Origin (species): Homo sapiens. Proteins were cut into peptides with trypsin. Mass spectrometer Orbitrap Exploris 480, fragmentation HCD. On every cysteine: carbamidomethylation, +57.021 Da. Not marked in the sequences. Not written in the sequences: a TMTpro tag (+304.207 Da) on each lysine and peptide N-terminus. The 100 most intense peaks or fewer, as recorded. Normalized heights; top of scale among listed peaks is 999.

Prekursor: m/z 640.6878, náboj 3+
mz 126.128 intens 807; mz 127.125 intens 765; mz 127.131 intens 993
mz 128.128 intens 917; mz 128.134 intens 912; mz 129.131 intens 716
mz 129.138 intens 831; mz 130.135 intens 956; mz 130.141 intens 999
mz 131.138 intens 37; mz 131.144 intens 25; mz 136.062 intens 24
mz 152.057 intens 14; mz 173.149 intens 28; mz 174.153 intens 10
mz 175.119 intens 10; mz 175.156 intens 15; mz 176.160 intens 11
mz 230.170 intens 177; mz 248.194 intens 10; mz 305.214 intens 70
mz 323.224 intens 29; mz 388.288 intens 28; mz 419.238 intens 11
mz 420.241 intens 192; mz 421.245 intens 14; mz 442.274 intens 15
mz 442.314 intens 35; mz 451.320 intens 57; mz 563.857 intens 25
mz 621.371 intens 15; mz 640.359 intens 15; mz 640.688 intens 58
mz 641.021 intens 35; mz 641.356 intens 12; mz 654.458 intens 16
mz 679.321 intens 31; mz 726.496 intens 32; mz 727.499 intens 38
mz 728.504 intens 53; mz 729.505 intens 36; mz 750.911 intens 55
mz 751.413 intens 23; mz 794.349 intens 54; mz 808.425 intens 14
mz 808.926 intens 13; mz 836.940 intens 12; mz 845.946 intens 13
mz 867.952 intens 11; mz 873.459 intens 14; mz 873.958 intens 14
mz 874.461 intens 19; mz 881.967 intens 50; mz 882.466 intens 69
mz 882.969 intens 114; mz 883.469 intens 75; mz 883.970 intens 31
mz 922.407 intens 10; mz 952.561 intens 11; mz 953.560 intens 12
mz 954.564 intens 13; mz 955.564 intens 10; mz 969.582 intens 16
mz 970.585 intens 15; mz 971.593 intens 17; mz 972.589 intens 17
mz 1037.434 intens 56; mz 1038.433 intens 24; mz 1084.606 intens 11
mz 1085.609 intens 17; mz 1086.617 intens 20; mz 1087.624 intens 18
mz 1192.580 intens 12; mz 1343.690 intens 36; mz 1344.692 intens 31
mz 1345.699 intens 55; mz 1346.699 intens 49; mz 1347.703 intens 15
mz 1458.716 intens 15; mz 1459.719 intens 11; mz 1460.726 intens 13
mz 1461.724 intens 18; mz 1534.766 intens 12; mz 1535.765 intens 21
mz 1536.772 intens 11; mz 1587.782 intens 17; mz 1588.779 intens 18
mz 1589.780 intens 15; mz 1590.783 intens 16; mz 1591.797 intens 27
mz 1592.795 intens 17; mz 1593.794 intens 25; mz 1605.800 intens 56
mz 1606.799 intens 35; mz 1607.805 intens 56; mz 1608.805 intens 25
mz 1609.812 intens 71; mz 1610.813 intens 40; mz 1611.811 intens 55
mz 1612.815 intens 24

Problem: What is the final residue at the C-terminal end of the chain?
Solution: Residue: lysine (K).

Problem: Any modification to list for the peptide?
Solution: Yes. Reportable: deamidation on N1.

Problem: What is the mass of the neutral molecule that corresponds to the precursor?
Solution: Taking the proton mass 1.00728 off the m/z and then multiplying by 3 gives 1919.042 Da.

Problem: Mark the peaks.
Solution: 451.320 [y1], 442.314 [y2^2+], 563.857 [y4^2+], 621.371 [y5^2+], 750.911 [y8^2+], 420.241 [b1], 679.321 [b4], 794.349 [b5], 922.407 [b6], 1037.434 [b7], 640.688 [parent^3+], 305.214 [whole tag], 126.128 [tag reporter], 127.125 [tag reporter], 127.131 [tag reporter], 128.128 [tag reporter], 128.134 [tag reporter], 129.131 [tag reporter], 129.138 [tag reporter], 130.135 [tag reporter], 130.141 [tag reporter], 131.138 [tag reporter], 131.144 [tag reporter], 421.245 [b1 iso1], 641.021 [parent^3+ iso1], 641.356 [parent^3+ iso2], 751.413 [y8^2+ iso1], 1038.433 [b7 iso1]

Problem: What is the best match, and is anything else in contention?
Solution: N(deam)GSDDQDKK
Est. probability: 0.99
Next best: n/a

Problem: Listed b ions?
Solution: b1, b4, b5, b6 and b7.